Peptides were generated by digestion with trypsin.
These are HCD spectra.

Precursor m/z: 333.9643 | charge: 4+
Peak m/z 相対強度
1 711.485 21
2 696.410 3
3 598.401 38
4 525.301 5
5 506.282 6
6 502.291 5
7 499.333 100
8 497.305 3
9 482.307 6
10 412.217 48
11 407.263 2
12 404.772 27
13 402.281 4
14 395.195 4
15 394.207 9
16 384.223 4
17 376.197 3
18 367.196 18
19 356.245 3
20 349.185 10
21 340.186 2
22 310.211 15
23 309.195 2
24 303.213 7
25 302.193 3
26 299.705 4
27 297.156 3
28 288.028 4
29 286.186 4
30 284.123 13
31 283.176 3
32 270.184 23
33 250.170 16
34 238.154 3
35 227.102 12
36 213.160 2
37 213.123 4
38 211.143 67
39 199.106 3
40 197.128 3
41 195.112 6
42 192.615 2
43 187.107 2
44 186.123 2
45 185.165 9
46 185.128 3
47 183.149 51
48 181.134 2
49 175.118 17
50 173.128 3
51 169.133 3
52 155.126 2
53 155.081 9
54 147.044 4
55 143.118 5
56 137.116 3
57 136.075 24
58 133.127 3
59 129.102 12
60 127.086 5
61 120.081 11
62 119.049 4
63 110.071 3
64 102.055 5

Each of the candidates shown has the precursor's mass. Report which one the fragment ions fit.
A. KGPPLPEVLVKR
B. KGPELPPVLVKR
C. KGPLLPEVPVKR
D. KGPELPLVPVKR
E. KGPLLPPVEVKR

D, i.e. KGPELPLVPVKR. Ion types: b and y; matched: 5 for A, 11 for B, 9 for C, 15 for D and 5 for E.

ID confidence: confident
Ion assignments: {"499.333": "y4", "211.143": "int LP", "183.149": "int LP-CO", "412.217": "b4", "598.401": "y5", "404.772": "y7²⁺", "270.184": "y7³⁺", "711.485": "y6", "175.118": "y1", "250.170": "y4²⁺", "310.211": "int PLV", "284.123": "int GPE", "227.102": "int PE", "394.207": "b4-H2O", "185.165": "int LV-CO", "155.081": "int GP", "303.213": "y2", "482.307": "y4-NH3", "127.086": "int GP-CO", "102.055": "Imm-E", "525.301": "b5", "286.186": "y2-NH3", "395.195": "b4-NH3", "299.705": "y5²⁺", "402.281": "y3", "384.223": "a4", "197.128": "int VP", "283.176": "b3", "356.245": "y6²⁺", "199.106": "int PE-CO", "497.305": "a5", "169.133": "int VP-CO", "213.160": "int LV", "407.263": "int PLVP", "340.186": "int PEL", "186.123": "b2"}